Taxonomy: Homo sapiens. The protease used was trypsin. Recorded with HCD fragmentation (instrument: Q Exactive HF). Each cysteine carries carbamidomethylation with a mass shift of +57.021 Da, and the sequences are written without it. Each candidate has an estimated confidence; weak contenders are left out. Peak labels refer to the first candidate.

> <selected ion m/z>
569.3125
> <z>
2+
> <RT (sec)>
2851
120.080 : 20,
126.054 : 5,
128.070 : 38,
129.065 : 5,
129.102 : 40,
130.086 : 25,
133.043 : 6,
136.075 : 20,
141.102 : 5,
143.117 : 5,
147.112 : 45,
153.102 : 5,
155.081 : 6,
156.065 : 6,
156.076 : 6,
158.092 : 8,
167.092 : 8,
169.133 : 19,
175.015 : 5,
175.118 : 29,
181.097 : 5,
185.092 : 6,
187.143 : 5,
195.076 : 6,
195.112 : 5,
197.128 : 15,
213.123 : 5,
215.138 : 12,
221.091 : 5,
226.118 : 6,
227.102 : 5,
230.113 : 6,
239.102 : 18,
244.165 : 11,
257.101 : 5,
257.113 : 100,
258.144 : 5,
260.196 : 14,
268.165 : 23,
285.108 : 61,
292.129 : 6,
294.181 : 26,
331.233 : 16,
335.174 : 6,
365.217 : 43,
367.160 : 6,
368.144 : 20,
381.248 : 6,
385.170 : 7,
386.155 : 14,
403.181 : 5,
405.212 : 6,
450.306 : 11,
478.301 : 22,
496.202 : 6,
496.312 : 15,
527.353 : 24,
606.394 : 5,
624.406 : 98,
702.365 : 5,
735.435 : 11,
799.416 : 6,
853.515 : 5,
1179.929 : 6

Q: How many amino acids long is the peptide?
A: It has 10 residues.

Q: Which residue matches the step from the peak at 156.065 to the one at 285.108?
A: Between the peaks lies a gap of 129.043, matching glutamate (E), for which the residue mass is 129.043.

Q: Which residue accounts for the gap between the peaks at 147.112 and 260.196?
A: The step is 113.084; leucine or isoleucine (L/I) has residue mass 113.084 and matches it.

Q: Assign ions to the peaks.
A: y1 147.112, y2 260.196, y3 331.233, y5 527.353, y6 624.406, y8 853.515, b1 156.065, b2 285.108, b3 386.155, y1-H2O 129.102, y1-NH3 130.086, y7-NH3 735.435, b3-H2O 368.144, b4-H2O 496.202, a1 128.070, a2 257.113, internal PV-CO 169.133, internal PP 195.112, internal PV 197.128, internal QP 226.118, internal TQ 230.113, internal PVA 268.165, internal PPV 294.181, internal PPVA 365.217, internal PVAL 381.248, internal PPVAL 478.301

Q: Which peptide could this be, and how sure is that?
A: [+26.0157]-EETQPPVALK (prob. 90%)

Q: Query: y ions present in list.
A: y1, y2, y3, y5, y6 and y8.